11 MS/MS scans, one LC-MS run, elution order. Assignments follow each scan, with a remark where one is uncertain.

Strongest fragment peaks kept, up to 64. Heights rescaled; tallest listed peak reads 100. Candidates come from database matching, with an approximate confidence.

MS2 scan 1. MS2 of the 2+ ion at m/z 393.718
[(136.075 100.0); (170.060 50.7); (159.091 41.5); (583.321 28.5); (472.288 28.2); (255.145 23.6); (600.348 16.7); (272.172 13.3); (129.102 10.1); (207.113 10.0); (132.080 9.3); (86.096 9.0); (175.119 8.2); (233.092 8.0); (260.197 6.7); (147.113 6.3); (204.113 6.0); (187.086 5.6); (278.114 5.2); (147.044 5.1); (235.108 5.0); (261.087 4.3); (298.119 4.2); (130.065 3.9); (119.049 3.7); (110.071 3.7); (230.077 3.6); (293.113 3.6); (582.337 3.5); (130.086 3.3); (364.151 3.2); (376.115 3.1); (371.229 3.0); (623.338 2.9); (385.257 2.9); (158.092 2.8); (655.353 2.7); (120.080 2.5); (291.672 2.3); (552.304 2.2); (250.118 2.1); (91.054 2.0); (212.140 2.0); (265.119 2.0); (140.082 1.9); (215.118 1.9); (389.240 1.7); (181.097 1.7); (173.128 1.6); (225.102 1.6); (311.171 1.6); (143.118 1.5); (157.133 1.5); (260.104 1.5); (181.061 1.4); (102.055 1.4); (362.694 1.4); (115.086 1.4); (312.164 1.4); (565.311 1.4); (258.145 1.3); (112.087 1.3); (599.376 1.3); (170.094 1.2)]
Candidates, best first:
  WGTGLPR (leaning, 65%)
  another sequence or form (doubtful, 35%)
Marked peaks:
L/I immonium 86.096
R-NH3 immonium 112.087
y1-NH3 158.092
W immonium 159.091
y1 175.119
y2-NH3 255.145
y2 272.172
y6-H2O++ 291.672
y3 385.257
y6-H2O 582.337
y6-NH3 583.321
y6 600.348

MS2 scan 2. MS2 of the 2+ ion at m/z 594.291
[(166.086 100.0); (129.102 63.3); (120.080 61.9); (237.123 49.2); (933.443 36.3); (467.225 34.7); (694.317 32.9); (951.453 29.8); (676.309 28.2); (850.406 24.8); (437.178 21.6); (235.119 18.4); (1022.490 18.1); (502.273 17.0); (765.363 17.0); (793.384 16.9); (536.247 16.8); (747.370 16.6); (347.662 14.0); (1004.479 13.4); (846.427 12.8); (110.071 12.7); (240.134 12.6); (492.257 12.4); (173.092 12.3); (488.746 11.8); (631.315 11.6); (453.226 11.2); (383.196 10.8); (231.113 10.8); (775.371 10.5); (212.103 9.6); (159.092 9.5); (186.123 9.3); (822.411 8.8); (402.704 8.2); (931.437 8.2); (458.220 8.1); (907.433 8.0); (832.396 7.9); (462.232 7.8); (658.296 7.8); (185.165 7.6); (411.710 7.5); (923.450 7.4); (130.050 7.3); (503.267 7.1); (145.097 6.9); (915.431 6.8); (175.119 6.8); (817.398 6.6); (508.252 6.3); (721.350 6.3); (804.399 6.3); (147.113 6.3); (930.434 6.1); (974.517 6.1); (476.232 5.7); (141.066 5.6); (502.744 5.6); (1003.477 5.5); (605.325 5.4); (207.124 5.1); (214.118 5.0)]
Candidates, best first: unknown

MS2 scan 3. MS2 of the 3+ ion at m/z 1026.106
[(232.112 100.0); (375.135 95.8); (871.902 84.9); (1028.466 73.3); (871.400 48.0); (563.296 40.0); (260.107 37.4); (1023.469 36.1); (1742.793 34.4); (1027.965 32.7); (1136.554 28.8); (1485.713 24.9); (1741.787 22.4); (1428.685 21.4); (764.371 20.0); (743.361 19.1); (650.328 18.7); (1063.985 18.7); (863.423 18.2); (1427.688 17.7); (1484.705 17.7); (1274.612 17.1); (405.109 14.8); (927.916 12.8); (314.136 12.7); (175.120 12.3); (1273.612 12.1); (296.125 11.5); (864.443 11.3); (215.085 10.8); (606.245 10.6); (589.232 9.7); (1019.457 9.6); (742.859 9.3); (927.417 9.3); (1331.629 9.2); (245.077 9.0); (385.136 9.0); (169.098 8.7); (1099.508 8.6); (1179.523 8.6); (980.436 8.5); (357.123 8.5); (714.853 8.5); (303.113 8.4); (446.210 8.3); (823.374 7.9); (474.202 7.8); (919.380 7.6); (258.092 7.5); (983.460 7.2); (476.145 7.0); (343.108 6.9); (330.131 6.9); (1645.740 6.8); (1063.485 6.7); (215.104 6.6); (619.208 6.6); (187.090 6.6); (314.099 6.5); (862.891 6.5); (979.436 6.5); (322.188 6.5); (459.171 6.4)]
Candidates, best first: unidentified
A peptide near this m/z would explain some peaks: C(cam)VDVDEC(cam)AAPSEPC(cam)GPGHLC(cam)VNSPGSFR/3 at m/z 1025.44, with y1 175.120, b2 260.107, y2 322.188, b3 375.135, b4 474.202, y5 563.296, b5 589.232, y6 650.328, y7 764.371, y9 1023.469, y10 1136.554, y11 1273.612, y13 1427.688, y14 1484.705, y16 1741.787

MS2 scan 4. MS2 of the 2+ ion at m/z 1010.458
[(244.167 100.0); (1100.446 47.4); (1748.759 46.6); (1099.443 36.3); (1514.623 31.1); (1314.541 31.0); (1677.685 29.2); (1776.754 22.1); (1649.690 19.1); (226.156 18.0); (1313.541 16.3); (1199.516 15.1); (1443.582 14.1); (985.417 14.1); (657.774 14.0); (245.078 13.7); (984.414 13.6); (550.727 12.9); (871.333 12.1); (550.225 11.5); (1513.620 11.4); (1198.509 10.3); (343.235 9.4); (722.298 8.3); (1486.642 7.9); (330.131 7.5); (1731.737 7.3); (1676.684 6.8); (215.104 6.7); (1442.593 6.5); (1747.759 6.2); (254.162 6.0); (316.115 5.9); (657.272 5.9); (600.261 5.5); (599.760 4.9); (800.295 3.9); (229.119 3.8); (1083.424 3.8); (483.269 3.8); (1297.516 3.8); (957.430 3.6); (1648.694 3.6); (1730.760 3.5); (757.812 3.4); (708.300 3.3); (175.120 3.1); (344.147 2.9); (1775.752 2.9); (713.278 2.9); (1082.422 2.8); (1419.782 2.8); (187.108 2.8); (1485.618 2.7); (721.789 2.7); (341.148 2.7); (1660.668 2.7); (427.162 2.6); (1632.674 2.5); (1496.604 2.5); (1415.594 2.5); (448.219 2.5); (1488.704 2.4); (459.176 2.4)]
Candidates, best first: not identified

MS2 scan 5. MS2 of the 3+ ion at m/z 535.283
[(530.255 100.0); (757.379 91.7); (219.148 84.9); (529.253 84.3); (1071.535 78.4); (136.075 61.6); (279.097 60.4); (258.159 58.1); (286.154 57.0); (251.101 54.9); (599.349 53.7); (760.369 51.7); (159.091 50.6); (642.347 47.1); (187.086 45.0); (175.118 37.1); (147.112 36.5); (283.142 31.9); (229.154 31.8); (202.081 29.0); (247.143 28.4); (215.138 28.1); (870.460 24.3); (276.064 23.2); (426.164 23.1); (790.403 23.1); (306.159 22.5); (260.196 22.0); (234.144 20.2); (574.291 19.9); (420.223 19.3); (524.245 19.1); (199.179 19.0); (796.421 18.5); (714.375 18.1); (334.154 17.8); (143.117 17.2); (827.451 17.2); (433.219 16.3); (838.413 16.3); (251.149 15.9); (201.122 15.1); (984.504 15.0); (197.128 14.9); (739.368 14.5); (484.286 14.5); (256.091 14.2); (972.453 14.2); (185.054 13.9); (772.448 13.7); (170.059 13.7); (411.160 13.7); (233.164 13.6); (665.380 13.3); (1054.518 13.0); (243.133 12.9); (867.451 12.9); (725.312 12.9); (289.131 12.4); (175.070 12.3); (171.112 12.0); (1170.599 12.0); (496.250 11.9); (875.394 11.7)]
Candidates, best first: not identified

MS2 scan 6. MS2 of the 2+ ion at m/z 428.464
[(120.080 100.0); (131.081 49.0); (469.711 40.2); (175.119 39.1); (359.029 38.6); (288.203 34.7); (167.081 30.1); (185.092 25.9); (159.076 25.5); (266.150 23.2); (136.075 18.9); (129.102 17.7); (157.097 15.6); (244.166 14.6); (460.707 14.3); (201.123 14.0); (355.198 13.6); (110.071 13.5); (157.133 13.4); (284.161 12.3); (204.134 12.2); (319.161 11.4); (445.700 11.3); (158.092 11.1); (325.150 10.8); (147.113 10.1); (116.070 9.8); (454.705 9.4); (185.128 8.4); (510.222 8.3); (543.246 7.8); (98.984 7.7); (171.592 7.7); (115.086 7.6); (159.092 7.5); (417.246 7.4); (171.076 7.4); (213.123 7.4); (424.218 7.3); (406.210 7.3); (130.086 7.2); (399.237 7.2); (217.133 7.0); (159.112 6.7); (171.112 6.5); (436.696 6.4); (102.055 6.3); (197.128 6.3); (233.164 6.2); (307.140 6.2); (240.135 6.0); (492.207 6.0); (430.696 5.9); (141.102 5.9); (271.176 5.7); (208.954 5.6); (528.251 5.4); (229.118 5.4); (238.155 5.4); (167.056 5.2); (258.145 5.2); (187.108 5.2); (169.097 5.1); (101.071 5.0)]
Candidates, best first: no peptide assigned

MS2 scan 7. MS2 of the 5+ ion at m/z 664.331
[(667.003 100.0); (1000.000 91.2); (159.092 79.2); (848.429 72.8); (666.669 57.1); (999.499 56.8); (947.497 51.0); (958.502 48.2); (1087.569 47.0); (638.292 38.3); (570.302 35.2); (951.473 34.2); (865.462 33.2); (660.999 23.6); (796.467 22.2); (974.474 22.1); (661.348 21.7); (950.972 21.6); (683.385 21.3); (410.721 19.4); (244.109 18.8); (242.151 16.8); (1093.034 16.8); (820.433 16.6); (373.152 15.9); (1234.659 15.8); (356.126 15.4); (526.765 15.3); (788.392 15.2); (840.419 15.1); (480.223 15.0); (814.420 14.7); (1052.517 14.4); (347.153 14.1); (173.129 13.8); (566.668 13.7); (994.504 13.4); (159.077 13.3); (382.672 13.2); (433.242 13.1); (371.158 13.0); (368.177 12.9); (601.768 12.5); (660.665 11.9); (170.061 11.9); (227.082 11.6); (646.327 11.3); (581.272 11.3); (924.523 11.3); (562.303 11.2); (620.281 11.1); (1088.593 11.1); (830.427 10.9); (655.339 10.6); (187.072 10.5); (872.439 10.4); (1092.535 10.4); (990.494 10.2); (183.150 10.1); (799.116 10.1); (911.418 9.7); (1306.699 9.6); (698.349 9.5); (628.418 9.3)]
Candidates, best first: no reliable match

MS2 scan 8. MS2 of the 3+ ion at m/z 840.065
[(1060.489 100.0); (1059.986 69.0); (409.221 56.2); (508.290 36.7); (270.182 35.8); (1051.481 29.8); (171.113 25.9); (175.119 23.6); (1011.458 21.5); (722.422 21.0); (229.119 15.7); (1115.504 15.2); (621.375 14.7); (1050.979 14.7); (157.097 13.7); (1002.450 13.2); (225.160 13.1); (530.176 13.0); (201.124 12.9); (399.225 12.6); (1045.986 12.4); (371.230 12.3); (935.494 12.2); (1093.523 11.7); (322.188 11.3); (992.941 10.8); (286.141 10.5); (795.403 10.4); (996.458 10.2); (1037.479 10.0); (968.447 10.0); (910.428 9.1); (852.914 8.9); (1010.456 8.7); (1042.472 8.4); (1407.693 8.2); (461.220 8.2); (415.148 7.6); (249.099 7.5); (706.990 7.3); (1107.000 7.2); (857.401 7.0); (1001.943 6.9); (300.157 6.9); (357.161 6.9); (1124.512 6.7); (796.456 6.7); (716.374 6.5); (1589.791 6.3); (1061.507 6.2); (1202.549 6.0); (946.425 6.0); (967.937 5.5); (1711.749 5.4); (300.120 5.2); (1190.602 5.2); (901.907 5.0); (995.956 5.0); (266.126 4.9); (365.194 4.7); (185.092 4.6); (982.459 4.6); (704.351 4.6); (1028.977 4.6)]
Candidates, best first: not identified

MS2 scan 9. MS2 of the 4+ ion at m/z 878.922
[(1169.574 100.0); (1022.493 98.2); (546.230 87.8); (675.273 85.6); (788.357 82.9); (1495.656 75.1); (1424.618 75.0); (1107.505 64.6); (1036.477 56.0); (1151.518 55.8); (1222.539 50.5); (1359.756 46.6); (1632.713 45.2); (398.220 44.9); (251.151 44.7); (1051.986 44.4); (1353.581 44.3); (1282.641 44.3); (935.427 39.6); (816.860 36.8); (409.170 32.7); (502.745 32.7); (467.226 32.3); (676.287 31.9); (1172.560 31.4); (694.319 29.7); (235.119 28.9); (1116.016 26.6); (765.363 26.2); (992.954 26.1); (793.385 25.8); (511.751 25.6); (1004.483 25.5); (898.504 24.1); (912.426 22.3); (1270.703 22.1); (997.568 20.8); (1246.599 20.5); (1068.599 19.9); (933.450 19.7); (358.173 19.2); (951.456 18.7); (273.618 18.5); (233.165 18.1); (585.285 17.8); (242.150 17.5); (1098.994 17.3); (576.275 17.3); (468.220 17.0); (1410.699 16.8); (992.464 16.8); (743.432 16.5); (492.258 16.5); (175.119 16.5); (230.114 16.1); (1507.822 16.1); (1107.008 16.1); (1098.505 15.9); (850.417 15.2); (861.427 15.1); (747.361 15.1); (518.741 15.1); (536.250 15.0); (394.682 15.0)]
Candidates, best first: unknown

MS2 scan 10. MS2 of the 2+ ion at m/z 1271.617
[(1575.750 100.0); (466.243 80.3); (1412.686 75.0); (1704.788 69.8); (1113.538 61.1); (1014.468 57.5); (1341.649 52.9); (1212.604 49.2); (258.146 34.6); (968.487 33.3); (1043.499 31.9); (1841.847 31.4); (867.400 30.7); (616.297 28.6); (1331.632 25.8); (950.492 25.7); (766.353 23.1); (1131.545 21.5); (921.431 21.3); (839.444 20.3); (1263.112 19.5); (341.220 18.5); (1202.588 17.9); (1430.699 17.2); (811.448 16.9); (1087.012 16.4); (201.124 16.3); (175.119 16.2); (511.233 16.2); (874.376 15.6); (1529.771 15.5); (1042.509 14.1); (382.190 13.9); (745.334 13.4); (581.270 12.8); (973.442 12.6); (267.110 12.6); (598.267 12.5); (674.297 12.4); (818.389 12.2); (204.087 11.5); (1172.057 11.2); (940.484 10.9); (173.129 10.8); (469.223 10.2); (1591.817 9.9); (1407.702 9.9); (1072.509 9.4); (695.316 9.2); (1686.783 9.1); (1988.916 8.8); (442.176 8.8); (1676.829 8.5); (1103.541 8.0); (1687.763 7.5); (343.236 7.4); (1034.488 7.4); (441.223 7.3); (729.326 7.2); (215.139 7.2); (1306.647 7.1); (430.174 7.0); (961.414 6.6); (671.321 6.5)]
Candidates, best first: none found
A peptide near this m/z would explain some peaks: SLGISPFHEYAEVVFTANDSGFR/2 at m/z 1272.12, with y1 175.119, b2 201.124, b3 258.146, y4 466.243, y5 581.270, y7 766.353, b8 839.444, y8 867.400, b9 968.487, y9 1014.468, y10 1113.538, b10 1131.545, b11 1202.588, y11 1212.604, b12 1331.632, y12 1341.649, y13 1412.686, b13 1430.699, b14 1529.771, y14 1575.750, b15 1676.829, y15 1704.788, y16 1841.847, y17 1988.916

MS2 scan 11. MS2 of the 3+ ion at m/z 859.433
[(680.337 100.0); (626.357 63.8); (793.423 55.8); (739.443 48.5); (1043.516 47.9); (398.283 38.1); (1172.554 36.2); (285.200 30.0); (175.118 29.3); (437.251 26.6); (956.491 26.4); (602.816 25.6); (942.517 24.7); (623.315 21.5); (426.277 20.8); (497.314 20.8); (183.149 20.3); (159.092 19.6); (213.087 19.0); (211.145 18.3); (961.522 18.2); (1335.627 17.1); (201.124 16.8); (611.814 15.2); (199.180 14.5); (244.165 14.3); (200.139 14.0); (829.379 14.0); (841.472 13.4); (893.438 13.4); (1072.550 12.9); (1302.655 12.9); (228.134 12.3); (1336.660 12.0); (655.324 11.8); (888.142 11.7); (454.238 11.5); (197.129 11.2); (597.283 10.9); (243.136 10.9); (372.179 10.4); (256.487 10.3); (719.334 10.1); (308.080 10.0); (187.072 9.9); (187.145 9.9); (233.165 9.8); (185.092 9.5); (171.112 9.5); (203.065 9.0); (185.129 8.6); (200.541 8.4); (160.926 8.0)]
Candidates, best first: none found

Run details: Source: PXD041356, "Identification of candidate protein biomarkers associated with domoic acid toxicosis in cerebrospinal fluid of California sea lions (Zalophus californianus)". The sample was sourced from Zalophus californianus. Post-mortem CSF (100 µg protein) lysed in SDS/TEAB, reduced with DTT, alkylated with chloroacetamide, S-Trap trypsin digestion, C18 cleanup; nano-LC C18 65 min gradient on Orbitrap Fusion Lumos, positive mode, DDA with HCD. Experimental condition: material: cerebrospinal fluid; setting: stranded animals in rehabilitation, collected post-mortem. The protein sample was treated with trypsin for digestion. The instrument used was Orbitrap Fusion Lumos.